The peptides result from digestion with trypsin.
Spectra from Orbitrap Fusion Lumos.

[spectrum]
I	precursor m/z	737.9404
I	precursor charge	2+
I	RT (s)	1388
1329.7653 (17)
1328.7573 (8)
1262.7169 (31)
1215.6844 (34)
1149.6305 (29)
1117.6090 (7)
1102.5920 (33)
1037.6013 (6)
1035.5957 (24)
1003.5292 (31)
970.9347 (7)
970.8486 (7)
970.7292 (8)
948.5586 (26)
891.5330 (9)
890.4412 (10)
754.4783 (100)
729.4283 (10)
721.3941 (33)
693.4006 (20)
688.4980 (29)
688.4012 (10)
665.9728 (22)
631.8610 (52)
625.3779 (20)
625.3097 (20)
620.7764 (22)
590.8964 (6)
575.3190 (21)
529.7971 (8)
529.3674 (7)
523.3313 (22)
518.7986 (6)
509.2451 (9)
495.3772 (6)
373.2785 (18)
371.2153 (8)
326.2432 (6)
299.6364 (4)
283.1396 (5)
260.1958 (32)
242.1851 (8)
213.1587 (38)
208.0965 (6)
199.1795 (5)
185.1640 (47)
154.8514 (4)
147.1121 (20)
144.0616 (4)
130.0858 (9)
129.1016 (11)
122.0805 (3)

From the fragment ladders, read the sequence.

Precursor (2+) at m/z 737.9404: neutral mass 1473.866 Da.

y-ion ladder, read starting at the C-terminus, from H2O plus a proton (19.018):
y1 147.1121: +128.0943 = K
y2 260.1958: +113.0837 = L/I
y3 373.2785: +113.0827 = L/I
y(n) 529.3674: +156.0889 = a gap that may be R, or G + V (this step gives no order)
y(n) 754.4783: +225.1109 = a gap that may be P + Q (this step gives no order)
y(n) 891.5330: +137.0547 = H
y(n) 948.5586: +57.0256 = G
y(n) 1035.5957: +87.0371 = S
y(n) 1149.6305: +114.0348 = N
y(n) 1262.7169: +113.0864 = L/I
What remains between the final y ion and the whole peptide (MH+)? 212.16 = a gap that may be L/I + V (this step gives no order)

Starting from a proton (1.007), the b series reads from the N-terminus:
b2 213.1587: +212.1514 = a gap that may be L/I + V (this step gives no order)
b3 326.2432: +113.0845 = L/I
b(n) 721.3941: +395.1509 = an unresolved gap
b(n) 1003.5292: +282.1351 = an unresolved gap
b(n) 1102.5920: +99.0628 = V
b(n) 1215.6844: +113.0924 = L/I
b(n) 1328.7573: +113.0729 = L/I
Remainder from the last b ion to MH+ minus water: 128.11 = K

Between the cleavages of b 1003.5292 and y 529.3674, by the precursor mass: 57.02 = G

Together the steps give <gap 212.1514>LNSGH<gap 225.1109>GVLLK, with each open stretch written as its mass. I and L are not distinguished.

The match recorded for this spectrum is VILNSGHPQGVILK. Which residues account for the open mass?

VI weighs 212.152, for the gap of 212.1514.
PQ weighs 225.111, for the gap of 225.1109.
Calculated mass 1473.867 Da; observed 1473.866 Da.

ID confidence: 0.99
Marked peaks: {"y1": 147.1121, "y2": 260.1958, "y3": 373.2785, "y5": 529.3674, "y7": 754.4783, "y8": 891.5330, "y9": 948.5586, "y10": 1035.5957, "y11": 1149.6305, "y11++": 575.3190, "y12": 1262.7169, "y12++": 631.8610, "y13++": 688.4012, "b2": 213.1587, "b3": 326.2432, "b7": 721.3941, "b10": 1003.5292, "b11": 1102.5920, "b12": 1215.6844, "b13": 1328.7573, "y1-H2O": 129.1016, "y1-NH3": 130.0858, "y2-H2O": 242.1851, "a2": 185.1640, "a7": 693.4006, "parent-NH3++": 729.4283, "PQG internal": 283.1396}